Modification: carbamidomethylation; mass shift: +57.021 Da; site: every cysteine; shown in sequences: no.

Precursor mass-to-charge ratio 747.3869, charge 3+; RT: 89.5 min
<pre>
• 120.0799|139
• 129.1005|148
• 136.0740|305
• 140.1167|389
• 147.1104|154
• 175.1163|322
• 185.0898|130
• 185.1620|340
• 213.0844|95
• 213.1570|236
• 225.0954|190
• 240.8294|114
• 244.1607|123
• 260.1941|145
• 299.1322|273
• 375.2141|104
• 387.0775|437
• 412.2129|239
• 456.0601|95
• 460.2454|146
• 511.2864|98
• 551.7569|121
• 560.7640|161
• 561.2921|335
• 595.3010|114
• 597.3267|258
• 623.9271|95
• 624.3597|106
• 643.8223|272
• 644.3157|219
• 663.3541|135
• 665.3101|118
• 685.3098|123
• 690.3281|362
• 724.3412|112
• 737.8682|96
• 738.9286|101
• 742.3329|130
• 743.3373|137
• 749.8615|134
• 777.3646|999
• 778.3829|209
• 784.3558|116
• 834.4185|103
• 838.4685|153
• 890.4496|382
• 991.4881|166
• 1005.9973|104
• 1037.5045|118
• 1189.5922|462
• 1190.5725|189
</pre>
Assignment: VLPSGGISADGPPTTLSETGIDR, almost certain, 99%
Mods: none | Theoretical neutral mass: 2239.1332 Da | Share of listed intensity explained: 48% | Bond coverage: 12 of 22 | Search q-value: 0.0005 | Order not fixed by the main ion series: V1-L2, P3-G6, S8-G11, P13-T14, G20-D22
Fragment assignments: 175.1163 [y1], 460.2454 [y4], 561.2921 [y5], 690.3281 [y6], 777.3646 [y7], 890.4496 [y8], 991.4881 [y9], 1189.5922 [y11], 595.3010 [y11++], 643.8223 [y12++], 213.1570 [b2], 511.2864 [b6], 624.3597 [b7], 185.1620 [a2], 185.0898 [internal-PS], 299.1322 [internal-PSGG], 412.2129 [internal-PSGGI]

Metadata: Sample conditions: organism: Nicotiana benthamiana. Proteins were digested with trypsin. How were the spectra acquired? On Orbitrap Exploris 480, using HCD.